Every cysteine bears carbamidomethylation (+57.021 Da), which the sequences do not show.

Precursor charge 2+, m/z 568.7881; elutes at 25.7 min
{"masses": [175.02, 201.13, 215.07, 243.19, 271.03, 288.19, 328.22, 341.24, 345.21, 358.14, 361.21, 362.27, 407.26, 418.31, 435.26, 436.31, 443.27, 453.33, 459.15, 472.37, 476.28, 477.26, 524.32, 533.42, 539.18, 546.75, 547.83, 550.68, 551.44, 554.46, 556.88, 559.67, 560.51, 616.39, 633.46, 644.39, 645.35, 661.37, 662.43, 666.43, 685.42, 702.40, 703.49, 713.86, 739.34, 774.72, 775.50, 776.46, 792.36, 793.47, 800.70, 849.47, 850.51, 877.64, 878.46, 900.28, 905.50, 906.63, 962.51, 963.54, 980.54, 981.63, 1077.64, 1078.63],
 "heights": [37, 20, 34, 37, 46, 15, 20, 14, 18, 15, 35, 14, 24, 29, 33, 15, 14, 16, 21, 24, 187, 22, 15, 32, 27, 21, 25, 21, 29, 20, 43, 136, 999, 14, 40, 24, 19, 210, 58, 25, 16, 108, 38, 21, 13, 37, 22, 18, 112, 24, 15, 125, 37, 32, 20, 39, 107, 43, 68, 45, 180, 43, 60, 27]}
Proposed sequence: RMFPEMIGR [almost certain, 99%]
Formula: C49H81N15O12S2
Monoisotopic mass: 1135.5631 Da
Matched intensity: 45%
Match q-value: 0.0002
Species: Trypanosoma brucei
Stretches of unproven order: P4-E5
Peak annotations:
  661.37 b5
  476.28 y4
  980.54 y8
  559.67 p-H2O(2+)
  849.47 y7
  792.36 b6
  702.40 y6
  905.50 b7
  662.43 b5 isotope
  981.63 y8 isotope
  906.63 b7 isotope
  703.49 y6 isotope
  175.02 y1
  850.51 y7 isotope
  215.07 y2-NH3
  435.26 b3
  418.31 b3-NH3
  407.26 a3
  793.47 b6 isotope
  644.39 b5-NH3
  477.26 y4 isotope
  328.22 y3-NH3
  288.19 b2

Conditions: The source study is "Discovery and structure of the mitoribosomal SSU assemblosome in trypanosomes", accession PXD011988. The sample analysed here came from Trypanosoma brucei brucei TREU927. Experimental condition: strain: TREU927; material: affinity-purified mitoribosomal small subunit assembly intermediate. Proteolysis was carried out with trypsin. Source instrument: LTQ Orbitrap Elite. The fragment scans are low resolution (about ±0.5 m/z).